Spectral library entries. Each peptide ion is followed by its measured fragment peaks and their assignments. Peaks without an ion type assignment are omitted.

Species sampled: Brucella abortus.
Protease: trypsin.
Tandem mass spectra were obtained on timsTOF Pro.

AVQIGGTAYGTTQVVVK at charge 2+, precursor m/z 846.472
#1 299.171  100 (b3)
#2 341.216  8 (internal VQI)
#3 345.244  9 (y3)
#4 412.255  21 (b4)
#5 451.261  8 (b5-H2O)
#6 627.343  8 (b7)
#7 680.370  24 (b8-H2O)
#8 697.379  56 (y14++)
#9 752.412  21 (y15-H2O++)
#10 831.501  9 (y8)
#11 837.966  12 (prec-NH3++)
#12 994.560  21 (y9)
#13 995.570  21 (y9 M+1)
#14 1065.605  9 (y10)
#15 1166.654  8 (y11)
#16 1223.650  7 (y12)
#17 1280.685  39 (y13)
Assignment confidence: 99%

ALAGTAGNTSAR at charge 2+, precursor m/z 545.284
#1 444.215  34 (y10-H2O++)
#2 501.257  18 (y11-NH3++)
#3 548.273  12 (y5)
#4 588.281  16 (y6-NH3)
#5 605.307  62 (y6)
#6 676.331  19 (y7)
#7 777.384  9 (y8)
#8 834.415  100 (y9)
#9 888.428  33 (y10-NH3)
#10 905.451  55 (y10)
Assignment confidence: 99%

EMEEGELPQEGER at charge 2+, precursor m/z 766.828
#1 233.097  4 (a2)
#2 241.079  2 (internal EE-H2O)
#3 243.079  3 (b2-H2O)
#4 259.092  2 (internal EE)
#5 261.091  4 (b2)
#6 298.103  7 (internal EEG-H2O)
#7 316.114  4 (internal EEG)
#8 358.174  2 (y6++)
#9 361.183  3 (y3)
#10 372.121  12 (b3-H2O)
#11 390.131  9 (b3)
#12 429.201  1 (internal EGEL)
#13 445.156  3 (internal EEGE)
#14 490.225  5 (y4)
#15 501.162  5 (b4-H2O)
#16 519.177  7 (b4)
#17 558.186  7 (b5-H2O)
#18 572.264  1 (y10++)
#19 576.193  2 (b5)
#20 601.253  3 (y5-NH3)
#21 636.795  7 (y11++)
#22 677.240  4 (a6)
#23 687.229  6 (b6-H2O)
#24 705.240  9 (b6)
#25 715.337  100 (y6)
#26 758.314  3 (prec-NH3++)
#27 790.331  2 (a7)
#28 800.323  4 (b7-H2O)
#29 818.320  9 (b7)
#30 828.420  19 (y7)
#31 957.466  8 (y8)
#32 1014.484  24 (y9)
#33 1143.525  12 (y10)
#34 1272.570  7 (y11)
#35 1532.659  11 (prec)
Assignment confidence: 99%

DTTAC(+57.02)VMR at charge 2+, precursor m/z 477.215
#1 199.072  1 (b2-H2O)
#2 232.074  1 (internal AC(+57.02))
#3 232.111  1 (internal C(+57.02)V-CO)
#4 260.108  2 (internal C(+57.02)V)
#5 289.134  4 (y2-NH3)
#6 300.118  11 (b3-H2O)
#7 306.161  8 (y2)
#8 318.129  2 (b3)
#9 318.649  1 (y5++)
#10 333.123  3 (internal TAC(+57.02))
#11 369.176  2 (y6++)
#12 371.158  4 (b4-H2O)
#13 389.167  2 (b4)
#14 405.229  17 (y3)
#15 432.192  2 (internal TAC(+57.02)V)
#16 548.233  4 (y4-NH3)
#17 565.258  85 (y4)
#18 636.296  100 (y5)
#19 719.333  9 (y6-H2O)
#20 737.343  99 (y6)
#21 820.378  1 (y7-H2O)
#22 838.388  2 (y7)
Assignment confidence: 99%